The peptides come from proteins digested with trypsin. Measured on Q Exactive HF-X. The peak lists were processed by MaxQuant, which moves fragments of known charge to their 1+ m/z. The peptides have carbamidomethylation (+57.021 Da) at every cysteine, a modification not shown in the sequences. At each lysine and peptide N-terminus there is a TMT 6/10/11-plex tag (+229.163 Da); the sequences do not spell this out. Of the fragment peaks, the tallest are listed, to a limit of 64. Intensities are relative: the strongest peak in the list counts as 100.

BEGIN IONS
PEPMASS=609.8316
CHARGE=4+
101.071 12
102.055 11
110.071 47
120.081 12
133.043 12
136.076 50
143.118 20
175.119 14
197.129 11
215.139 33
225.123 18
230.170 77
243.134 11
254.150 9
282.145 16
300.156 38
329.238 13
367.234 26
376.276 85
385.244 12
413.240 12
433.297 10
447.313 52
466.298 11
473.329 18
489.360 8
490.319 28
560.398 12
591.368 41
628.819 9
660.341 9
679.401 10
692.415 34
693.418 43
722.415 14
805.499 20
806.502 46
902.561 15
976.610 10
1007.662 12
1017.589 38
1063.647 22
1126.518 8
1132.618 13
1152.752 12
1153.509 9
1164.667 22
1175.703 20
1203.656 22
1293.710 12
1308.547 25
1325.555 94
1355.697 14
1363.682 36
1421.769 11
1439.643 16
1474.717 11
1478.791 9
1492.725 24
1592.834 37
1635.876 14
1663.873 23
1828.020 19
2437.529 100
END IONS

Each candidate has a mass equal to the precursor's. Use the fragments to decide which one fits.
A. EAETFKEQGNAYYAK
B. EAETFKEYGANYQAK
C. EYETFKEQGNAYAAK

Final answer: A, EAETFKEQGNAYYAK.

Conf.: 99%
Explained peaks: 101.071 [imm(Q)]; 102.055 [imm(E)]; 120.081 [imm(F)]; 136.076 [imm(Y)]; 230.170 [whole tag]; 376.276 [y1]; 447.313 [y2]; 660.341 [b4]; 1164.667 [b6]; 1293.710 [b7]; 1421.769 [b8]; 1478.791 [b9]; 1592.834 [b10]; 1635.876 [a11]; 1663.873 [b11]